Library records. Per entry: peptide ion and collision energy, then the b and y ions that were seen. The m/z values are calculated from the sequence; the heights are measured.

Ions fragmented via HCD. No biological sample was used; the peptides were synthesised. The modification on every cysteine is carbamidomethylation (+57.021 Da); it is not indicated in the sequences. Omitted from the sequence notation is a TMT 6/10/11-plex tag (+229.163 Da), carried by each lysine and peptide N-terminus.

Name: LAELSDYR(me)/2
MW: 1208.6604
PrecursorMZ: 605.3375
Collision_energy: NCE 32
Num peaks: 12
189.135 6 y1
343.254 8 b1
352.198 100 y2
414.291 3 b2
543.334 7 b3
656.418 4 b4
667.341 2 y5
743.450 3 b5
796.384 1 y6
858.477 59 b6
867.421 5 y7
1021.540 2 b7

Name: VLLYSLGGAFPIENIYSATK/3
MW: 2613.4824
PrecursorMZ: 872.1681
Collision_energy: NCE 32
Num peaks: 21
329.239 20 b1
376.276 47 y1
477.323 29 y2
548.361 27 y3
555.407 13 b3
635.393 44 y4
682.885 15 y10 2+
718.470 19 b4
756.419 6 y11 2+
798.456 100 y5
805.502 20 b5
911.540 9 y6
918.586 15 b6
1025.583 17 y7
1032.629 25 b8
1103.666 70 b9
1154.625 16 y8
1250.735 80 b10
1267.710 6 y9
1364.762 36 y10
1460.871 7 b12

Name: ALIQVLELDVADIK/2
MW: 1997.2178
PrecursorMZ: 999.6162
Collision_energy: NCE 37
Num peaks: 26
301.207 55 b1
376.276 50 y1
414.291 91 b2
489.360 100 y2
527.375 66 b3
604.387 23 y3
655.434 86 b4
675.424 24 y4
754.502 51 b5
774.492 30 y5
867.586 25 b6
889.519 17 y6
996.629 28 b7
1002.603 15 y7
1109.713 9 b8
1131.646 14 y8
1224.740 19 b9
1244.730 20 y9
1323.808 5 b10
1343.798 10 y10
1394.846 3 b11
1471.857 8 y11
1509.873 9 b12
1584.941 5 y12
1622.957 1 b13
1698.025 2 y13

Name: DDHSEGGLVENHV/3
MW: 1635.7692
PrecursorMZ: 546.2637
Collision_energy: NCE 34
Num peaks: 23
118.086 2 y1
255.145 28 y2
299.145 68 b3 2+
342.661 36 b4 2+
345.197 17 b1
369.188 16 y3
407.182 16 b5 2+
435.693 21 b6 2+
460.224 55 b2
464.204 100 b7 2+
498.231 20 y4
520.754 47 y10 2+
570.280 18 b9 2+
589.283 5 y11 2+
597.299 41 y5
634.801 22 b10 2+
684.315 5 b4
691.823 11 b11 2+
767.405 5 y7
824.426 18 y8
927.401 5 b7
953.469 5 y9
1040.485 12 b8

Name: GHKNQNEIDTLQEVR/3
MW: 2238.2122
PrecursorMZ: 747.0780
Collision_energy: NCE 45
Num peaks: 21
175.119 100 y1
274.187 65 y2
287.192 33 b1
391.258 7 b3 2+
403.230 7 y3
424.251 27 b2
448.279 11 b4 2+
512.309 13 b5 2+
531.289 10 y4
569.330 31 b6 2+
633.851 32 b7 2+
644.373 11 y5
690.393 10 b8 2+
745.420 72 y6
747.907 32 b9 2+
798.431 6 b10 2+
860.447 19 y7
973.531 12 y8
983.523 6 b13 2+
1102.574 8 y9
1216.617 6 y10

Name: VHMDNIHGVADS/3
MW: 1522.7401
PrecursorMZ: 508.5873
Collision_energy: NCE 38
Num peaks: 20
106.050 40 y1
221.077 21 y2
233.652 24 b2 2+
292.114 1 y3
299.173 3 b3 2+
329.239 41 b1
356.686 33 b4 2+
413.708 100 b5 2+
466.298 40 b2
470.250 31 b6 2+
538.779 17 b7 2+
567.290 38 b8 2+
585.263 2 y6
597.338 3 b3
616.824 4 b9 2+
652.343 1 b10 2+
709.856 2 b11 2+
712.365 8 b4
826.408 24 b5
939.492 20 b6

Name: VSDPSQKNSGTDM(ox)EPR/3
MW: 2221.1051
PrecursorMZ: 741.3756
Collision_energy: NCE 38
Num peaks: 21
175.119 8 y1
272.172 82 y2
329.239 16 b1
401.214 2 y3
416.271 6 b2
531.298 100 b3
548.250 12 y4
600.853 7 b7 2+
657.875 6 b8 2+
690.343 1 y10 2+
701.391 4 b9 2+
715.382 3 b5
729.901 2 b10 2+
780.425 3 b11 2+
837.939 33 b12 2+
843.441 2 b6
846.415 25 y13 2+
911.456 1 b13 2+
947.444 2 y15 2+
975.978 3 b14 2+
1024.504 2 b15 2+

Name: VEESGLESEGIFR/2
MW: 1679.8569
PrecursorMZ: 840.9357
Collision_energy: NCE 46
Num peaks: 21
175.119 100 y1
322.187 20 y2
329.239 60 b1
435.271 4 y3
458.281 51 b2
492.293 55 y4
587.324 39 b3
621.336 6 y5
674.356 30 b4
708.367 24 y6
731.377 98 b5
837.410 4 y7
844.461 34 b6
973.504 23 b7
1007.516 8 y9
1060.536 8 b8
1094.548 11 y10
1189.579 3 b9
1223.590 6 y11
1246.600 8 b10
1352.633 3 y12

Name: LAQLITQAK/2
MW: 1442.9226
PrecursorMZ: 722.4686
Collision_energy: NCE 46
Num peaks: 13
343.254 70 b1
376.276 27 y1
414.291 65 b2
447.313 22 y2
542.350 100 b3
575.371 10 y3
655.434 34 b4
676.419 15 y4
768.518 9 b5
789.503 5 y5
869.566 3 b6
902.587 2 y6
997.624 1 b7

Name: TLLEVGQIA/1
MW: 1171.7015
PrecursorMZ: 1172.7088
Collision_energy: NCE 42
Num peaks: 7
203.139 1 y2
331.218 100 b1
444.302 91 b2
557.386 50 b3
686.429 45 b4
785.497 6 b5
842.518 4 b6

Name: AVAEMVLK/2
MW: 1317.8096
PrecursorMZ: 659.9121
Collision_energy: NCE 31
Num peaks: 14
301.207 92 b1
376.276 97 y1
400.276 93 b2
471.313 54 b3
489.360 77 y2
588.428 45 y3
600.355 79 b4
719.469 65 y4
731.396 60 b5
830.464 97 b6
848.511 50 y5
919.548 100 y6
943.548 49 b7
1018.617 72 y7

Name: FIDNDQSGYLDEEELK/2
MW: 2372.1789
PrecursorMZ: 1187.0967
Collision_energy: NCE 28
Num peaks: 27
376.276 56 y1
377.239 30 b1
489.360 36 y2
490.323 28 b2
605.350 100 b3
618.402 20 y3
719.393 9 b4
747.445 17 y4
834.419 86 b5
876.488 64 y5
962.478 16 b6
991.515 20 y6
1049.510 15 b7
1104.599 20 y7
1106.532 10 b8
1267.662 6 y8
1269.595 14 b9
1324.683 13 y9
1382.679 8 b10
1411.715 19 y10
1497.706 32 b11
1539.774 27 y11
1626.749 4 b12
1654.801 6 y12
1768.844 20 y13
1884.834 6 b14
1997.918 4 b15